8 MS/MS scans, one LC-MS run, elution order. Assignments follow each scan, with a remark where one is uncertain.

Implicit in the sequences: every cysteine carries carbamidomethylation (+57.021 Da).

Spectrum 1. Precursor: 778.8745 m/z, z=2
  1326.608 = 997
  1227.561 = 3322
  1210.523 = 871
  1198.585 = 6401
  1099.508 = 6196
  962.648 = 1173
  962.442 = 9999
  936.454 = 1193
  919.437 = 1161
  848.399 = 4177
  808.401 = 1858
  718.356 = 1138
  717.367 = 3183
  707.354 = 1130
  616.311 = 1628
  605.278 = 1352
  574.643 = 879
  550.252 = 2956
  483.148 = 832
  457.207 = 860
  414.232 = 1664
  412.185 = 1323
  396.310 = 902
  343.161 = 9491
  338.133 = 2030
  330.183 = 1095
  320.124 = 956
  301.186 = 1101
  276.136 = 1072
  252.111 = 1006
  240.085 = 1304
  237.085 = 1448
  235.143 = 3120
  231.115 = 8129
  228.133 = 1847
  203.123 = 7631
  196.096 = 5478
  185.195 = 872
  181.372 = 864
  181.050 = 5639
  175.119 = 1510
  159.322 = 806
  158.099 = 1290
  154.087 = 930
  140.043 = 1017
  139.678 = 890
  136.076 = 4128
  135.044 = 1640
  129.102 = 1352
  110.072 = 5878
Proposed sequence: none found
Precursor neutral mass: 1555.734 Da

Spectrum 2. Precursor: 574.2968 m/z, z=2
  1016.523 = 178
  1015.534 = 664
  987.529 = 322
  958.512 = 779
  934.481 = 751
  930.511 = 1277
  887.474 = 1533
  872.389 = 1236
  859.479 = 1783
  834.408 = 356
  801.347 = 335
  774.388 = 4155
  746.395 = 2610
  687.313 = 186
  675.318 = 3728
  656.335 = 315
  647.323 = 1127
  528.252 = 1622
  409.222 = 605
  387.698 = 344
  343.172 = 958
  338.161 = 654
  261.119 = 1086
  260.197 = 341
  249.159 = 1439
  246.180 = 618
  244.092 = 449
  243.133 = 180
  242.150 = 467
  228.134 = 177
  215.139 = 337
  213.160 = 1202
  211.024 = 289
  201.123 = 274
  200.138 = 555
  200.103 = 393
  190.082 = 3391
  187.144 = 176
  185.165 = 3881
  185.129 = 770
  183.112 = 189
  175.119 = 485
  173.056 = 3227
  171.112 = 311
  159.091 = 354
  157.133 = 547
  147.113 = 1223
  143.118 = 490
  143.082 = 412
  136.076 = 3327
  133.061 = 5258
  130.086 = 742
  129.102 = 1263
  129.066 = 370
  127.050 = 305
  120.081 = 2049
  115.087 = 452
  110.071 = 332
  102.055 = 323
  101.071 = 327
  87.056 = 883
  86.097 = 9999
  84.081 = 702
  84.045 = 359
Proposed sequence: RADGQFVLAGN [99%]
Calculated monoisotopic mass: 1146.5782 Da | Error: +0.8 ppm | Precursor neutral mass: 1146.579 Da | Termini: one end was not made by the enzyme
Assigned peaks: 86.097 [imm L/I] | 133.061 [y1] | 774.388 [b7] | 185.165 [int(VL-CO)] | 675.318 [b6] | 190.082 [y2] | 173.056 [y2-NH3] | 746.395 [a7] | 120.081 [imm F] | 859.479 [a8] | 528.252 [b5] | 887.474 [b8] | 930.511 [a9] | 213.160 [int(VL)] | 647.323 [a6] | 261.119 [y3] | 343.172 [b3] | 87.056 [imm N] | 958.512 [b9] | 185.129 [int(LA)] | 1015.534 [b10] | 338.161 [b6 2+] | 157.133 [int(LA-CO)] | 242.150 [int(LAG)] | 244.092 [y3-NH3] | 129.066 [int(AG)] | 84.045 [imm Q-NH3] | 387.698 [b7 2+] | 101.071 [imm Q]

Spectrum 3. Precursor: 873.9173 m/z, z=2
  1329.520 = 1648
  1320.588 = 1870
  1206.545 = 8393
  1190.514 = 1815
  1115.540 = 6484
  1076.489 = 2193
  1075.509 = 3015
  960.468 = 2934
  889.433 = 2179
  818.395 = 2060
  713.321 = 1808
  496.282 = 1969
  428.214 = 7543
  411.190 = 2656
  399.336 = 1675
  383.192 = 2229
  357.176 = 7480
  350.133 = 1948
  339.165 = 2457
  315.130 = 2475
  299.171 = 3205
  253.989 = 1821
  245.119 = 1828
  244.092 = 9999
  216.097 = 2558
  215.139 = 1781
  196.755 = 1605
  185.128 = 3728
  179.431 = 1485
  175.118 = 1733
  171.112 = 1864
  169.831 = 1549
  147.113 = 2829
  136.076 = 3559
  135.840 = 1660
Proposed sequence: LANEIMDAANNTGAS(fo)VK [45%]; else LANEIMDAANNT(fo)GASVK [40%]
Precursor neutral mass: 1745.820 Da
Assigned peaks, taking the likeliest candidate: 244.092 [int(GAS(fo))] | 1206.545 [y12] | 428.214 [b4] | 357.176 [int(NEI)] | 185.128 [b2] | 299.171 [b3] | 1075.509 [y11] | 960.468 [y10] | 147.113 [y1] | 411.190 [b4-NH3] | 315.130 [int(ANE)] | 339.165 [int(NEI-H2O)] | 889.433 [y9] | 818.395 [y8]

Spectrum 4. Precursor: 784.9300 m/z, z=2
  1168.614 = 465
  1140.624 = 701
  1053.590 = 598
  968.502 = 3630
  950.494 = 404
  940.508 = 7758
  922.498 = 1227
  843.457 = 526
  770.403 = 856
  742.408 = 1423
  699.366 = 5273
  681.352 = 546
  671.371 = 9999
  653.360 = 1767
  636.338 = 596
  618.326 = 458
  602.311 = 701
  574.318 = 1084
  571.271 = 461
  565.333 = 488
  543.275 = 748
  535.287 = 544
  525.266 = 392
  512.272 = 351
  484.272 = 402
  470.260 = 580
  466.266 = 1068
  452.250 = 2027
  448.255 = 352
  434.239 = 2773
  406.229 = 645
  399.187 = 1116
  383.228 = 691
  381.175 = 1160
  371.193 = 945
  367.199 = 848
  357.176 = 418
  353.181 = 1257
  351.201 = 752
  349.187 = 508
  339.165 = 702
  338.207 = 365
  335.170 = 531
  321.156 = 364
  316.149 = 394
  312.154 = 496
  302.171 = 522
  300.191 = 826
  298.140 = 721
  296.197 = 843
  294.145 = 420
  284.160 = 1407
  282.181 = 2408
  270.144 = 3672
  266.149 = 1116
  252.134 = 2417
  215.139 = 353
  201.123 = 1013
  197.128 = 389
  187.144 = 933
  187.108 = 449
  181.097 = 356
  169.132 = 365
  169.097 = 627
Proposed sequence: no peptide assigned
Precursor neutral mass: 1567.845 Da

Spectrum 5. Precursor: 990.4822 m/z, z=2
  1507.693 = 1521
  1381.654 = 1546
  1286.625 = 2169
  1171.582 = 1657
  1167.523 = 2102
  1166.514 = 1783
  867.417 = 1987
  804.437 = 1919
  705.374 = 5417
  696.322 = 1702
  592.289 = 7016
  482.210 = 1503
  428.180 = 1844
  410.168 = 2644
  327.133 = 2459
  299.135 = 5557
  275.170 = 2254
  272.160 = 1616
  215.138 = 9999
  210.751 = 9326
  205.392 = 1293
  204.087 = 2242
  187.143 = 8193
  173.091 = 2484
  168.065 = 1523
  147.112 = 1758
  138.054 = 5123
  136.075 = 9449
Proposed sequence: TLATSGYN(deam)GFYVITTDGAK [90%]
Calculated monoisotopic mass: 1978.9524 Da | Error: -1.3 ppm | Precursor neutral mass: 1978.950 Da
Assigned peaks: 215.138 [b2] | 136.075 [imm Y] | 187.143 [a2] | 592.289 [y6] | 705.374 [y7] | 173.091 [int(AT)] | 275.170 [y3] | 1286.625 [y12] | 804.437 [y8] | 147.112 [y1] | 1171.582 [y11]

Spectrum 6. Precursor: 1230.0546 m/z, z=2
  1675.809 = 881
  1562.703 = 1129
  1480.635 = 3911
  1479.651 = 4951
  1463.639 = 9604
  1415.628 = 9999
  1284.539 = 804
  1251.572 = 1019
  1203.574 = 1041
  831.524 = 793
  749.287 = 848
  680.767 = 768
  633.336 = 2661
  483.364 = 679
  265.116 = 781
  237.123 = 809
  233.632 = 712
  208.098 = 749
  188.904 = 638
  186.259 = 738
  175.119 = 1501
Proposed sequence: TYM(ox)DQGALVPDELTCDLVMDR isolated at M+1 [80%]; else TYMDQGALVP(ox)DELTCDLVMDR isolated at M+1 [5%]
Precursor neutral mass: 2458.095 Da (M+1 peak)
Assigned peaks, taking the likeliest candidate: 1463.639 [y12] | 633.336 [y5] | 175.119 [y1] | 1562.703 [y13] | 1251.572 [y10] | 1675.809 [y14] | 237.123 [a2] | 265.116 [b2]

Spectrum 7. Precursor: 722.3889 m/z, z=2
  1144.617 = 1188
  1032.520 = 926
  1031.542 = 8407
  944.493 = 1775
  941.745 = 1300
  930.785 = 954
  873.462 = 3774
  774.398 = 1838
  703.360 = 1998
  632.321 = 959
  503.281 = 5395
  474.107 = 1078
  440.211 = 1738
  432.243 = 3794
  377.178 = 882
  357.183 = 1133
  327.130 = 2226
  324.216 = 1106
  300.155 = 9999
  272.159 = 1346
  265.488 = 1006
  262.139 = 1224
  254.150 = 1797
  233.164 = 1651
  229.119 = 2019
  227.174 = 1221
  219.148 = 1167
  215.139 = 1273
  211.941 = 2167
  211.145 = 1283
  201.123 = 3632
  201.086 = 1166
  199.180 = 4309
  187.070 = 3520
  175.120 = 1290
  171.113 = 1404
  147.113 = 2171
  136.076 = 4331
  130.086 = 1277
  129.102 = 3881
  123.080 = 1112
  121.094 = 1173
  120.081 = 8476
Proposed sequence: ADLISAVAAEAGLS(fo)K [90%]
Calculated monoisotopic mass: 1442.7617 Da | Error: +1.1 ppm | Precursor neutral mass: 1442.763 Da
Assigned peaks: 300.155 [b3] | 1031.542 [y11] | 503.281 [y5] | 199.180 [int(LI-CO)] | 129.102 [y1-H2O] | 432.243 [y4] | 873.462 [y9] | 201.123 [int(IS)] | 187.070 [b2] | 147.113 [y1] | 229.119 [int(DL)] | 703.360 [y7] | 774.398 [y8] | 944.493 [y10] | 171.113 [int(AV)] | 272.159 [a3] | 130.086 [y1-NH3] | 262.139 [y2] | 227.174 [int(LI)] | 1144.617 [y12] | 201.086 [int(AE)] | 632.321 [y6]

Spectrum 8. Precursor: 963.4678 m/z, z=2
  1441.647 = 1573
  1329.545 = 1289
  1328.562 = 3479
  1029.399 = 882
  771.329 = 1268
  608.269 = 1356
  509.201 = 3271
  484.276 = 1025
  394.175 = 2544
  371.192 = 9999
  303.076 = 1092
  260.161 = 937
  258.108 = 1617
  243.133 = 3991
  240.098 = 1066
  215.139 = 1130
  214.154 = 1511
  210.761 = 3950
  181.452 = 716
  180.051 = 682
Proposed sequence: IEQIIGEIEEYVDSCK isolated at M+1 [99%]
Calculated monoisotopic mass: 1923.9136 Da | Precursor neutral mass: 1924.921 Da (M+1 peak)
Assigned peaks: 371.192 [b3] | 243.133 [b2] | 1328.562 [y11] | 509.201 [y4] | 394.175 [y3] | 258.108 [int(EQ)] | 1441.647 [y12] | 608.269 [y5] | 771.329 [y6] | 215.139 [a2] | 240.098 [int(EQ-H2O)] | 484.276 [b4]

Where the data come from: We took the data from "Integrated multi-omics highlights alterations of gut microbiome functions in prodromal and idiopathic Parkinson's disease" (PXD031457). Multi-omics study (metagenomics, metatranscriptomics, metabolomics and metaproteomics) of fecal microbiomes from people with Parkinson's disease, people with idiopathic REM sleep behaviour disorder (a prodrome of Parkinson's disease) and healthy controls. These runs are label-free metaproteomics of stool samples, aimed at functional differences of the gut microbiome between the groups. Fecal proteins reduced (DTT), alkylated (iodoacetamide), SP3 bead clean-up, trypsin digestion, two peptide elution fractions; nanoLC on Acclaim PepMap C18 coupled via TriVersa NanoMate to Q Exactive HF, full MS 350-1550 m/z at 120,000 resolution, label-free. Conditions of this sample: organism: human gut metagenome; material: feces; clinical group: idiopathic REM sleep behaviour disorder. The digest was prepared with trypsin. Mass spectrometer used: Q Exactive HF.